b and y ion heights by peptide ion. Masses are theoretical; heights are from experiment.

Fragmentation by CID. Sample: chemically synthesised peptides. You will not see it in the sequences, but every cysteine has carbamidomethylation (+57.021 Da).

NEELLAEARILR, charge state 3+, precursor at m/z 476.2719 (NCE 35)
244.093(100) b2 | 314.716(120) y5^2 | 373.135(50) b3 | 379.238(50) y6^2 | 414.756(190) y7^2 | 486.219(20) b4 |
527.840(340) y9^2 | 592.362(999) y10^2 | 599.304(10) b5 | 656.883(60) y11^2

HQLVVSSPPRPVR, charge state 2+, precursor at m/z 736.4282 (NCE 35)
266.125(290) b2 | 332.692(10) b6^2 | 361.227(330) y6^2 | 371.240(280) y3 | 376.208(20) b7^2 | 379.209(210) b3 |
478.277(420) b4 | 497.793(40) y9^2 | 527.341(30) y4 | 547.327(90) y10^2 | 551.312(40) b10^2 | 577.346(350) b5 |
599.838(20) b11^2 | 603.870(210) y11^2 | 624.394(50) y5 | 649.372(70) b12^2 | 664.378(160) b6 | 667.899(519) y12^2 |
721.447(999) y6 | 751.410(110) b7 | 808.479(240) y7 | 848.462(30) b8 | 895.511(350) y8 | 994.579(300) y9 |
1093.648(210) y10 | 1101.616(340) b10 | 1206.732(330) y11 | 1297.738(509) b12 | 1334.790(30) y12

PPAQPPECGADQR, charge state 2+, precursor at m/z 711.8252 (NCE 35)
266.150(60) b3 | 303.178(799) y2 | 394.208(350) b4 | 418.204(20) y3 | 466.698(40) y8^2 | 489.242(20) y4 |
491.261(30) b5 | 515.225(290) y9^2 | 546.263(60) y5 | 579.254(30) y10^2 | 588.314(20) b6 | 614.772(30) y11^2 |
663.299(260) y12^2 | 706.294(20) y6 | 835.336(40) y7 | 877.387(60) b8 | 932.389(130) y8 | 934.409(40) b9 |
1005.446(60) b10 | 1029.442(889) y9 | 1120.473(999) b11 | 1157.500(30) y10 | 1228.537(70) y11 | 1248.531(20) b12 |
1325.590(30) y12

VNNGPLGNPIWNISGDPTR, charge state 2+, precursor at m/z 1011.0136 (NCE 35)
373.219(310) y3 | 488.246(40) y4 | 545.268(150) y5 | 579.799(10) y10^2 | 595.320(40) b6 | 632.300(460) y6 |
652.341(10) b7 | 745.384(130) y7 | 766.384(170) b8 | 818.926(210) y15^2 | 847.436(170) y16^2 | 859.427(460) y8 |
863.437(10) b9 | 904.458(450) y17^2 | 961.479(50) y18^2 | 976.521(180) b10 | 1045.506(450) y9 | 1158.590(20) y10 |
1162.600(110) b11 | 1255.643(999) y11 | 1276.643(40) b12 | 1369.686(180) y12 | 1389.727(200) b13 | 1426.707(290) y13 |
1476.759(60) b14 | 1533.781(40) b15 | 1636.844(80) y15 | 1648.808(210) b16 | 1693.866(20) y16 | 1846.908(30) b18

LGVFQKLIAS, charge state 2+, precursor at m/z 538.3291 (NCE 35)
171.113(20) b2 | 177.087(160) y2 | 270.181(120) b3 | 290.171(40) y3 | 330.208(10) y6^2 | 337.205(10) b6^2 |
393.747(90) b7^2 | 403.255(50) y4 | 403.742(150) y7^2 | 417.250(110) b4 | 450.289(210) b8^2 | 453.276(140) y8^2 |
481.787(100) y9^2 | 485.808(629) b9^2 | 531.350(100) y5 | 545.308(250) b5 | 659.409(210) y6 | 673.403(90) b6 |
786.487(280) b7 | 806.477(400) y7 | 899.571(999) b8 | 905.545(40) y8 | 962.567(40) y9 | 970.608(100) b9

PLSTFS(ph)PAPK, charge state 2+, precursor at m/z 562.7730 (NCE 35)
211.144(20) b2 | 244.166(20) y2 | 363.665(50) y6^2 | 412.255(40) y4 | 514.247(999) y9^2 | 726.322(20) y6 |
827.370(10) y7 | 881.380(10) b8 | 914.402(60) y8

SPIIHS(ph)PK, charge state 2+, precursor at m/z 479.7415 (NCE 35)
147.113(80) y1 | 185.092(180) b2 | 244.166(599) y2 | 274.615(50) y4^2 | 274.663(60) b5^2 | 298.176(450) b3 |
331.157(50) y5^2 | 358.162(80) b6^2 | 387.699(749) y6^2 | 406.689(80) b7^2 | 411.164(749) y3 | 436.225(639) y7^2 |
548.223(999) y4 | 661.307(829) y5 | 715.317(260) b6 | 774.391(579) y6 | 812.370(90) b7

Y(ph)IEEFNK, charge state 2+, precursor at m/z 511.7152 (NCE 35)
261.156(70) y2 | 357.121(460) b2 | 390.200(10) y6^2 | 408.224(160) y3 | 486.164(110) b3 | 537.267(320) y4 |
615.206(160) b4 | 666.309(999) y5 | 762.275(110) b5 | 779.393(20) y6 | 876.318(110) b6

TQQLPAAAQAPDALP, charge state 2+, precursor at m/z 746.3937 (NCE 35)
300.192(86) y3 | 358.172(114) b3 | 471.256(514) b4 | 583.309(657) y6 | 639.346(200) b6 | 710.383(314) b7 |
711.367(114) y7 | 782.404(257) y8 | 853.441(200) y9 | 909.479(685) b9 | 1021.531(999) y11 | 1134.615(57) y12 |
1192.596(285) b12

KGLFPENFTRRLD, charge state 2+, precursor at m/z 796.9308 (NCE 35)
299.208(20) b3 | 403.230(80) y3 | 404.227(20) y6^2 | 446.276(230) b4 | 461.249(30) y7^2 | 517.769(50) b9^2 |
525.770(20) y8^2 | 543.329(30) b5 | 559.331(30) y4 | 574.296(160) y9^2 | 595.819(30) b10^2 | 647.831(120) y10^2 |
660.379(40) y5 | 672.372(260) b6 | 673.870(410) b11^2 | 704.373(130) y11^2 | 730.412(999) b12^2 | 732.883(569) y12^2 |
786.414(30) b7 | 807.447(70) y6 | 921.490(130) y7 | 933.483(20) b8 | 1034.531(50) b9 | 1050.533(20) y8 |
1147.585(70) y9 | 1190.632(70) b10

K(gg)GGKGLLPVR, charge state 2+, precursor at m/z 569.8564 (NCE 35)
175.119(70) y1 | 271.656(160) b5^2 | 300.167(150) b2 | 327.719(50) y6^2 | 357.188(140) b3 | 371.240(50) y3 |
384.740(290) b7^2 | 391.766(40) y7^2 | 420.277(190) y8^2 | 433.266(40) b8^2 | 448.787(80) y9^2 | 482.801(50) b9^2 |
484.324(749) y4 | 485.283(420) b4 | 542.305(999) b5 | 597.408(230) y5 | 654.430(50) y6 | 655.389(380) b6 |
768.473(80) b7 | 782.525(50) y7 | 839.546(340) y8 | 865.525(20) b8 | 896.568(120) y9 | 964.594(60) b9

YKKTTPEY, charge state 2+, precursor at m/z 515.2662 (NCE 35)
182.081(749) y1 | 424.729(999) b7^2 | 433.735(500) y7^2 | 610.272(500) y5 | 719.409(500) b6 | 848.451(500) b7

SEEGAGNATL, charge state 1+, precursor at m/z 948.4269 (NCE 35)
418.230(10) y4 | 474.183(30) b5 | 475.251(90) y5 | 531.205(40) b6 | 546.288(90) y6 | 603.310(340) y7 |
645.247(190) b7 | 716.285(999) b8 | 732.352(430) y8 | 817.332(829) b9